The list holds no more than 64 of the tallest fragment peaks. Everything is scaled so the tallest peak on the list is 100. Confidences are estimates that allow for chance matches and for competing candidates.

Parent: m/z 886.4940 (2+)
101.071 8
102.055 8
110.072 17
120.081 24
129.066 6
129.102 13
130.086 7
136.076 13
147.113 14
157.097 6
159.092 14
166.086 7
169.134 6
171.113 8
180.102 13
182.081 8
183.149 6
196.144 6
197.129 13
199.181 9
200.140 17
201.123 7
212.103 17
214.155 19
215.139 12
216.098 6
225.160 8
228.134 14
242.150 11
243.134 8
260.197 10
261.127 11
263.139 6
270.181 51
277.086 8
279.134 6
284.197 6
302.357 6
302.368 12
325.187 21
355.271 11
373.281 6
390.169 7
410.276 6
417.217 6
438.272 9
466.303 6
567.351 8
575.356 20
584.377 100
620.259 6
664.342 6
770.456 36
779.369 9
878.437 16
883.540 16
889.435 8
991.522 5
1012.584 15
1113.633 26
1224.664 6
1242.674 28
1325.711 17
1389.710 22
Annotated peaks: y1 +K 147.113; y2 +I 260.197; y3 +L 373.281; y5 +PN 584.377; y6 +W 770.456; y7 +L 883.540; y8 +E 1012.584; y9 +T 1113.633; y10 +E 1242.674; y11 +M(ox) 1389.710; b2 +VG 157.097; b3 +I 270.181; b8 889.435; y1-NH3 130.086; y3-H2O 355.271; y5-NH3 567.351; y10-H2O 1224.664; y11-CH4SO 1325.711; b5-CH4SO 466.303; a2 129.102; int(GI) 171.113; int(NL-CO) 200.140; int(PN) 212.103; int(EL-CO) 215.139; int(NL) 228.134; int(EL) 243.134; int(IM(ox)) 261.127; int(M(ox)E) 277.086; int(GII) 284.197; int(PNL) 325.187; int(IM(ox)E) 390.169; int(PNLI) 438.272; imm. E 102.055; imm. W 159.092
Assignment: VGIIM(ox)ETELWPNLIK [0.90]
Elemental formula: C82H134N18O23S | Calculated monoisotopic mass: 1770.9590 Da | Intensity explained: 66% | Cleavages seen: 12 of 14

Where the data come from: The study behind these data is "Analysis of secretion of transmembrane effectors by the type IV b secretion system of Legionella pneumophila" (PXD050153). The sample analysed here came from Legionella pneumophila. Enzymatic digestion was performed using trypsin. Spectra were recorded on Q Exactive using HCD fragmentation.